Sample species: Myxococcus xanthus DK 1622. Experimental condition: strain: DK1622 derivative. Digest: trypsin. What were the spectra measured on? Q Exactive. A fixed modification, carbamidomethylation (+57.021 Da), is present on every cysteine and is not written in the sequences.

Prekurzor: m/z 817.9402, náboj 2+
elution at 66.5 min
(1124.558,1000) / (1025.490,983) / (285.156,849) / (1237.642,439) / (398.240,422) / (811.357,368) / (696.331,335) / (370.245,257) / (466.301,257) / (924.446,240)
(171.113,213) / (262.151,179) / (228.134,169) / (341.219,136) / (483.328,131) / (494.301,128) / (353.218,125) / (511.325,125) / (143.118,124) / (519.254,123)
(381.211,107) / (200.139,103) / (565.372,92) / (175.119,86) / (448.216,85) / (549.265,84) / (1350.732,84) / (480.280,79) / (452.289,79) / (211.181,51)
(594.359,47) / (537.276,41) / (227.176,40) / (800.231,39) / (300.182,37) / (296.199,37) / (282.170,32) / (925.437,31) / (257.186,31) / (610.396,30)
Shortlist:
* GLNLLVTLDFTGESR, secure
Calculated monoisotopic mass: 1633.8675 Da
Share of listed intensity explained: 86%
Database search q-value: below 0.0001
Protein match: Uncharacterized protein (MXAN_5685, Q1D0K0)
Protein's organism: Myxococcus xanthus
Observed mass: 1633.866 Da
Order not shown by the fragments: G1-L2, G12-E13
Ion assignments: a2 = 143.118 | b2 = 171.113 | y1 = 175.119 | LN-28 internal = 200.139 | LL internal = 227.176 | LN internal = 228.134 | y2 = 262.151 | b3 = 285.156 | LNL internal = 341.219 | a4 = 370.245 | b4-17 = 381.211 | b4 = 398.240 | y4 = 448.216 | a5 = 483.328 | b5-17 = 494.301 | b5 = 511.325 | y5 = 549.265 | b6 = 610.396 | y6 = 696.331 | y7 = 811.357 | y8 = 924.446 | y9 = 1025.490 | y10 = 1124.558 | y11 = 1237.642 | y12 = 1350.732